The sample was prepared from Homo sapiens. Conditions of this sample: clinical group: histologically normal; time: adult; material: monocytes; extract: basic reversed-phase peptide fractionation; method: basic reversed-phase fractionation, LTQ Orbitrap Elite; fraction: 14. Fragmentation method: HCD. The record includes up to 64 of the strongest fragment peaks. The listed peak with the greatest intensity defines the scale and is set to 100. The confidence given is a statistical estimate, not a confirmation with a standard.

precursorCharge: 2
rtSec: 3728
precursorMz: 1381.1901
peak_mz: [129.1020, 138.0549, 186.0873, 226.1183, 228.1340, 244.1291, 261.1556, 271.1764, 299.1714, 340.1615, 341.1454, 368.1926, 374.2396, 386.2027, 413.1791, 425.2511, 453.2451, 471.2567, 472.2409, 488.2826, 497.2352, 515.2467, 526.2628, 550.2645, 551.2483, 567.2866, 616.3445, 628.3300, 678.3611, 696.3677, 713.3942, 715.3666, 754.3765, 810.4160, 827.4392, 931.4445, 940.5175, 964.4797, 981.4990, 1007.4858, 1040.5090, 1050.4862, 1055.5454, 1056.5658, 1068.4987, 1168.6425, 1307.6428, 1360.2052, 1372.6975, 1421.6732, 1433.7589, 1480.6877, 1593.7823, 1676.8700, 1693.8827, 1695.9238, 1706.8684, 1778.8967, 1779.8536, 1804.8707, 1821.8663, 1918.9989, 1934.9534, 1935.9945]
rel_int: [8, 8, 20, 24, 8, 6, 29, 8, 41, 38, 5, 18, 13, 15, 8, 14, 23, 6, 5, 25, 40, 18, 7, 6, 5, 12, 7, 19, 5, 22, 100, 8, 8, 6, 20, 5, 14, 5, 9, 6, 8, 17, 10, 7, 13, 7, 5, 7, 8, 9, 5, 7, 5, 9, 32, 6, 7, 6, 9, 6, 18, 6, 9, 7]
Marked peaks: 129.1020 (y1-H2O), 186.0873 (b2), 226.1183 (internal-PQ), 228.1340 (internal-NL), 244.1291 (y2-NH3), 261.1556 (y2), 271.1764 (a3), 299.1714 (b3), 340.1615 (internal-NPQ), 368.1926 (b4-H2O), 374.2396 (y3), 386.2027 (b4), 413.1791 (internal-PNSN), 453.2451 (internal-LNPQ), 471.2567 (y4-NH3), 488.2826 (y4), 497.2352 (b5-H2O), 515.2467 (b5), 526.2628 (internal-PNSNL), 567.2866 (internal-PQNIN), 616.3445 (y5), 628.3300 (b6), 696.3677 (y6-NH3), 713.3942 (y6), 715.3666 (b7), 810.4160 (y7-NH3), 827.4392 (y7), 931.4445 (b9), 940.5175 (y8), 1050.4862 (b10-H2O), 1055.5454 (y9), 1068.4987 (b10), 1168.6425 (y10), 1372.6975 (prec-NH3++), 1480.6877 (b14), 1676.8700 (y15-NH3), 1693.8827 (y15), 1821.8663 (b17), 1934.9534 (b18)
Best match: (+43.01)-AALSEISESHPNSNLLDLNPQNINK, 99%
Monoisotopic mass: 2760.3679 Da | Explained intensity: 80% | Taxon: Homo sapiens | Order not shown by the fragments: A1-A2, E8-S9, P11-N14, N24-K25